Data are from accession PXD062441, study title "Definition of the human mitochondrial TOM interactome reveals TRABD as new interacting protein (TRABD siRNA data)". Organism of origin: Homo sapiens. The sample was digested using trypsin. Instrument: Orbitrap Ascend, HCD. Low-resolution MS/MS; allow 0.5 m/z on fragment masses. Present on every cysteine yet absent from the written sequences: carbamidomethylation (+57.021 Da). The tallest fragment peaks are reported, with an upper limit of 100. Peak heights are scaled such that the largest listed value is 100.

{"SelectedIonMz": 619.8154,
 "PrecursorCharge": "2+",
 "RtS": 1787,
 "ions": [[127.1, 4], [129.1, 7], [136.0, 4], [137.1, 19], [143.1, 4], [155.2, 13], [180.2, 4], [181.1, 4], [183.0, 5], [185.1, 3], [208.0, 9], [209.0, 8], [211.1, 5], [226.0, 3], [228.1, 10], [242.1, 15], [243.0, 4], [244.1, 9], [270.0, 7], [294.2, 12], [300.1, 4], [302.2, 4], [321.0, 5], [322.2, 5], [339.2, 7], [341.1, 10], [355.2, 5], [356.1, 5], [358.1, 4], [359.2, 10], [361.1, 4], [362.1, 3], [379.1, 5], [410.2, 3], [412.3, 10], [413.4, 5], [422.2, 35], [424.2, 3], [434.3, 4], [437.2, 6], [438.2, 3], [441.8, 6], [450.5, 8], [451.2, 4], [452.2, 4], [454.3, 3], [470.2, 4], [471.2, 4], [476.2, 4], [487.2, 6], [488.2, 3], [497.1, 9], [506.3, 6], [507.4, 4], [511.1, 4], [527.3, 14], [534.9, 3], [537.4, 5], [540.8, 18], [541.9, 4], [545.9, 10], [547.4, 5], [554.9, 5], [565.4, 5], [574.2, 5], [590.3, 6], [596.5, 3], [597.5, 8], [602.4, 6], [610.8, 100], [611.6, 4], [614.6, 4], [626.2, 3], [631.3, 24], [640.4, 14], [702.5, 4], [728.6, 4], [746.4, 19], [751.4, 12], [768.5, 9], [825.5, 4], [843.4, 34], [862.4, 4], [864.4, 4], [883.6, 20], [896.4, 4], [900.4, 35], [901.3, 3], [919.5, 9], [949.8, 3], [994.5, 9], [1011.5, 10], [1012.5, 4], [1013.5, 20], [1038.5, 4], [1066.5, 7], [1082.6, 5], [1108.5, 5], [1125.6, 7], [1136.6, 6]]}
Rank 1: QPLGPDGSQGFK[+8.0142]
Est. probability: 99%
Competing matches: none in contention
Modified residues: a heavy SILAC label on K12
Formula: C48[13C]6H83N13[15N]2O18
Mass error: -1.6 ppm
Explained intensity: 45%
Species: Homo sapiens
Observed mass: 1237.616 Da
Order not shown by the fragments: Q1-P2, S8-Q9
Assigned peaks:
137.1	y1-H2O
155.2	y1
208.0	b2-H2O
302.2	y2
339.2	b3
341.1	y3-H2O
359.2	y3
379.1	b4-NH3
422.2	y8++
476.2	b5-NH3
574.2	y5
590.3	b6-H2O
610.8	parent-H2O++
631.3	y6
746.4	y7
825.5	y8-H2O
843.4	y8
862.4	b9-H2O
900.4	y9
901.3	y9 isotope
919.5	b10-H2O
1013.5	y10
1066.5	b11-H2O